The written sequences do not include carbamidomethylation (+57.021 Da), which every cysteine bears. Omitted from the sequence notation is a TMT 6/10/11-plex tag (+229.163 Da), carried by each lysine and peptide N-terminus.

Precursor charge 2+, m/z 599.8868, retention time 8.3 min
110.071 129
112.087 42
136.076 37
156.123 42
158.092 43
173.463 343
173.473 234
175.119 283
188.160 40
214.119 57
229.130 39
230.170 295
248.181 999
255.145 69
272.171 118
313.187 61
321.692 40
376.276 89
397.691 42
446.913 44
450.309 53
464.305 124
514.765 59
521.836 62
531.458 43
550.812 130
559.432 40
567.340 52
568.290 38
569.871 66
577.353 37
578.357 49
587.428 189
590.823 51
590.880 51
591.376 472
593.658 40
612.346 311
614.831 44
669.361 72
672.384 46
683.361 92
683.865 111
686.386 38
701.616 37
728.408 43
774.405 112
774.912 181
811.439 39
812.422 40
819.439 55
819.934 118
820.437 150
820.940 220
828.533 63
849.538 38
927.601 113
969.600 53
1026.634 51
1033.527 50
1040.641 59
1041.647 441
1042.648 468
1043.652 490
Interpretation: KPGSVPR
Confidence: likely, 80%
Neutral mass: 1197.759 Da
Peak identities:
- Imm-R-NH3, 112.087
- y(1)-NH3, 158.092
- y(1), 175.119
- cleaved tag, 230.170
- y(2)-NH3, 255.145
- y(2), 272.171
- b(5) 2+, 464.305
- a(1), 559.432
- b(1), 587.428
- prec-H2O 2+, 590.880
- prec-NH3 2+, 591.376
- y(6), 612.346
- b(4), 828.533
- b(5), 927.601

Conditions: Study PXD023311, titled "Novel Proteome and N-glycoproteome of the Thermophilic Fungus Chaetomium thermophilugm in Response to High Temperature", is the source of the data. The sample derives from Thermochaetoides thermophila. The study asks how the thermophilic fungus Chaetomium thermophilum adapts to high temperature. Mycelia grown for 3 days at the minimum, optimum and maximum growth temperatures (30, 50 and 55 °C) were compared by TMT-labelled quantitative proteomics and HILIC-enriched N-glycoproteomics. Recorded for this sample: strain: CGMCC 3.17990; material: mycelium; medium: CCM medium; time: 3 days growth; temperature: 30, 50 and 55 °C mixed in one TMT set; fraction: 15. The protease here was trypsin. Recorded with HCD fragmentation (instrument: Q Exactive Plus).